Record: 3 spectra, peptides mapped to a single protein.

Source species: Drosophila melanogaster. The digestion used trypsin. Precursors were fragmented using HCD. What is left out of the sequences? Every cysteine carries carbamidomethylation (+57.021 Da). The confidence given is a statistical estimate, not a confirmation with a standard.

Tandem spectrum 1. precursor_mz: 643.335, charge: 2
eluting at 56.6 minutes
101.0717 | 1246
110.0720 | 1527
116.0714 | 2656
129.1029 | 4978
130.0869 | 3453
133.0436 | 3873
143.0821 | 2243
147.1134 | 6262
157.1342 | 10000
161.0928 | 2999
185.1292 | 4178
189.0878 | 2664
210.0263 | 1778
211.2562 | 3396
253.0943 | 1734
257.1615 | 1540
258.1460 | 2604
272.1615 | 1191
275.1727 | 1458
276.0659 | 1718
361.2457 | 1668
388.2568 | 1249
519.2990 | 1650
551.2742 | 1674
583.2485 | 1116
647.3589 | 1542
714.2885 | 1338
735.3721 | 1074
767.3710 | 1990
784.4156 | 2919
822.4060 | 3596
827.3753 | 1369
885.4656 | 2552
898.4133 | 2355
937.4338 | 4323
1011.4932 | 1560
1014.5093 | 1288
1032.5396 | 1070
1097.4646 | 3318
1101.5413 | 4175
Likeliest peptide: ALSETHQMLQK - 99%
Assignments:
| m/z | ion |
|---|---|
| 101.0717 | Q immonium |
| 110.0720 | H immonium |
| 129.1029 | y1-H2O |
| 130.0869 | y1-NH3 |
| 147.1134 | y1 |
| 157.1342 | a2 |
| 185.1292 | b2 |
| 257.1615 | y2-H2O |
| 258.1460 | y2-NH3 |
| 272.1615 | b3 |
| 275.1727 | y2 |
| 388.2568 | y3 |
| 519.2990 | y4 |
| 551.2742 | y9++ |
| 647.3589 | y5 |
| 767.3710 | b7 |
| 784.4156 | y6 |
| 885.4656 | y7 |
| 898.4133 | b8 |
| 1011.4932 | b9 |
| 1014.5093 | y8 |
| 1101.5413 | y9 |

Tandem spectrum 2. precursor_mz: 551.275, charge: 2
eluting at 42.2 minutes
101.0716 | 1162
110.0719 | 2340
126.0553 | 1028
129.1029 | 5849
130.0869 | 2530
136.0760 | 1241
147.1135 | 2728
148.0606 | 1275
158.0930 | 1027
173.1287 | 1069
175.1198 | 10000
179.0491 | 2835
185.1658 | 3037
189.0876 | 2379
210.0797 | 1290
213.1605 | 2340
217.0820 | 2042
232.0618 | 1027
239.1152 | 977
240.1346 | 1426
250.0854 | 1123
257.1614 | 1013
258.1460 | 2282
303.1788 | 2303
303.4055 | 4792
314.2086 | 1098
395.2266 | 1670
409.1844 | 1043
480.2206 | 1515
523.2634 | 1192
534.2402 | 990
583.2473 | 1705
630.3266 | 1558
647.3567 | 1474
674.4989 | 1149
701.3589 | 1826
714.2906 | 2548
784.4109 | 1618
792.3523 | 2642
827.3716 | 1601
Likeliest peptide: SETHQMLQK - 99%
Assignments:
| m/z | ion |
|---|---|
| 101.0716 | Q immonium |
| 110.0719 | H immonium |
| 129.1029 | y1-H2O |
| 130.0869 | y1-NH3 |
| 147.1135 | y1 |
| 189.0876 | a2 |
| 217.0820 | b2 |
| 257.1614 | y2-H2O |
| 258.1460 | y2-NH3 |
| 583.2473 | b5 |
| 630.3266 | y5-NH3 |
| 647.3567 | y5 |
| 714.2906 | b6 |
| 784.4109 | y6 |
| 827.3716 | b7 |

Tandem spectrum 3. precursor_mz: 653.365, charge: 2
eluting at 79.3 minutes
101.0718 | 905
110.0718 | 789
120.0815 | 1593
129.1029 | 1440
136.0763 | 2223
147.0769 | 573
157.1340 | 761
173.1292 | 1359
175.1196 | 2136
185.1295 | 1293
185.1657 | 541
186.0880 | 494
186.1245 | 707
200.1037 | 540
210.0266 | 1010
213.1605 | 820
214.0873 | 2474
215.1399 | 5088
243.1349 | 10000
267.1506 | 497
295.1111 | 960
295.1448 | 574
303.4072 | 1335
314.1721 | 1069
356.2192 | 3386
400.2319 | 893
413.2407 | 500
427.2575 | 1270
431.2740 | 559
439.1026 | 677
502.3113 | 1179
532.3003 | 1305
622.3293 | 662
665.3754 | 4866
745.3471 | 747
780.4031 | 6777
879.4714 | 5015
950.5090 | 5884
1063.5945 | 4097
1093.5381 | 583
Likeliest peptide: LELAVDYAQKR - 99%
Assignments:
| m/z | ion |
|---|---|
| 101.0718 | Q immonium |
| 136.0763 | Y immonium |
| 157.1340 | LA-CO internal |
| 175.1196 | y1 |
| 185.1295 | LA internal |
| 200.1037 | AQ internal |
| 215.1399 | a2 |
| 243.1349 | b2 |
| 314.1721 | ELA internal |
| 356.2192 | b3 |
| 413.2407 | ELAV internal |
| 427.2575 | b4 |
| 431.2740 | y3 |
| 502.3113 | y4 |
| 532.3003 | y9++ |
| 665.3754 | y5 |
| 780.4031 | y6 |
| 879.4714 | y7 |
| 950.5090 | y8 |
| 1063.5945 | y9 |

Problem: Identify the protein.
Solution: Short-chain specific acyl-CoA dehydrogenase, mitochondrial (Arc42, Q9VDT1).

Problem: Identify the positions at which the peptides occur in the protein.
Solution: ALSETHQMLQK (26-36), SETHQMLQK (28-36), LELAVDYAQKR (280-290).

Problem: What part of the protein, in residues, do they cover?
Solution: Sequence coverage: 22/405 residues, 5%.